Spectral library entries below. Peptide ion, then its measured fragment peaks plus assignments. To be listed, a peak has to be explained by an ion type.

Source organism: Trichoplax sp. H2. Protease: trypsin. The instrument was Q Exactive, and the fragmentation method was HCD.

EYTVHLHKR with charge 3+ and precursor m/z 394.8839
'84.045','36' "imm(E-H2O)"
'84.081','38' "imm(K-NH3)"
'86.097','63' "imm(L/I)"
'102.055','23' "a1"
'110.071','75' "imm(H)"
'136.076','69' "imm(Y)"
'175.119','43' "y1"
'223.155','6' "HL-CO internal"
'237.133','6' "VH internal"
'251.150','17' "HL internal"
'265.119','7' "a2"
'275.103','6' "b2-H2O"
'303.213','7' "y2"
'338.183','5' "TVH internal"
'345.711','100' "y5(2+)"
'376.150','7' "b3-H2O"
'388.878','9' "prec-H2O(3+)"
'440.273','32' "y3"
'445.769','25' "y7(2+)"
'553.359','29' "y4"
'690.415','18' "y5"
Match confidence: 99%

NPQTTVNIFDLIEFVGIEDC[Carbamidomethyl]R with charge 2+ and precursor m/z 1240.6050
'175.119','30' "y1"
'226.119','21' "PQ internal"
'335.149','78' "y2"
'450.180','19' "y3"
'524.251','32' "b5-H2O"
'542.260','21' "b5"
'579.217','24' "y4"
'749.324','100' "y6"
'848.391','21' "y7"
'850.445','18' "b8-H2O"
'868.453','22' "b8"
'995.456','36' "y8"
'1124.500','74' "y9"
'1465.703','38' "y12"
'1612.759','83' "y13"
'1725.844','22' "y14"
'1839.874','70' "y15"
Match confidence: 99%

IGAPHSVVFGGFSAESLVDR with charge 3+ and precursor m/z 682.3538
'171.115','13' "b2"
'175.119','93' "y1"
'177.102','24' "FG-CO internal"
'201.122','19' "SL internal"
'205.097','17' "FG internal"
'290.146','22' "y2"
'389.211','23' "y3"
'589.330','100' "y5"
'718.374','75' "y6"
'761.436','19' "b8"
'772.369','16' "b16(2+)"
'789.405','63' "y7"
'876.443','36' "y8"
'1022.523','29' "b11"
Match confidence: 99%